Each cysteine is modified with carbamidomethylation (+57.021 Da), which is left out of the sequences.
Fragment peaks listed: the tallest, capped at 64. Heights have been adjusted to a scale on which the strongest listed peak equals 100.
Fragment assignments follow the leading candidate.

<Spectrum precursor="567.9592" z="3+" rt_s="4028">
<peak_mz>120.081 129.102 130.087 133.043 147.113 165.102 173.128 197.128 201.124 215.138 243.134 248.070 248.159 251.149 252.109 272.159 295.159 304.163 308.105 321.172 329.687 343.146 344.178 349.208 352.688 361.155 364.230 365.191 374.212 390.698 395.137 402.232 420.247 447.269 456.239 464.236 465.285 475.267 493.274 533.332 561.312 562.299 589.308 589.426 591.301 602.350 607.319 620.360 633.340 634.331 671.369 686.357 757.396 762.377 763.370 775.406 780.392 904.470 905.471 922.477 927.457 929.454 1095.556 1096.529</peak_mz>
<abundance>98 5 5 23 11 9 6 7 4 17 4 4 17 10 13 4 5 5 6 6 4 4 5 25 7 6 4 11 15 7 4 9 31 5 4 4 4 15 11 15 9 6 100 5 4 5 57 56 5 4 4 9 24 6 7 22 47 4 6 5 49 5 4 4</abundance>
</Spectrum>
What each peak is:
147.113: y1 +K
248.159: y2 +T
349.208: y3 +T
420.247: y4 +A
533.332: y5 +L
620.360: y6 +S
780.392: y7 +C
390.698: y7 2+
927.457: y8 +F
464.236: y8 2+
1095.556: y10 +PA
243.134: b2 +EL
493.274: b4 +LH
607.319: b5 +N
304.163: b5 2+
352.688: b6 2+ +P
775.406: b7 +A
922.477: b8 +F
129.102: y1-H2O
130.087: y1-NH3
402.232: y4-H2O
602.350: y6-H2O
762.377: y7-H2O
763.370: y7-NH3
475.267: b4-H2O
589.308: b5-H2O
295.159: b5-H2O 2+
686.357: b6-H2O
344.178: b6-NH3 2+
757.396: b7-H2O
904.470: b8-H2O
215.138: a2
465.285: a4
173.128: int. SL-CO
201.124: int. SL
248.070: int. CS
251.149: int. LH
252.109: int. HN
272.159: int. SLA
308.105: int. FC
361.155: int. CSL
365.191: int. LHN
395.137: int. FCS
120.081: imm F
133.043: imm C(cam)
Interpretation: ELLHNPAFCSLATTK
Confidence in the match: 0.99
Modifications: only the fixed ones
Elemental formula: C75H120N20O23S
Share of listed intensity explained: 88%
Backbone bonds with an ion: 12 of 14
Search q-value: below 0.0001
Protein match: Complement C3 (C3, P01024)
Organism: Homo sapiens
Observed mass: 1700.856 Da
Residues the ladder does not order: E1-L2, L3-H4

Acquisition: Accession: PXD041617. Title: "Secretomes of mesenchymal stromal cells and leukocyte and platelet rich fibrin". Species sampled: Homo sapiens. Sample conditions: material: L-PRF conditioned medium; extract: conditioned medium, 3 kDa ultrafiltration. Digestion of the proteins employed trypsin. Instrument: LTQ Orbitrap Elite, HCD.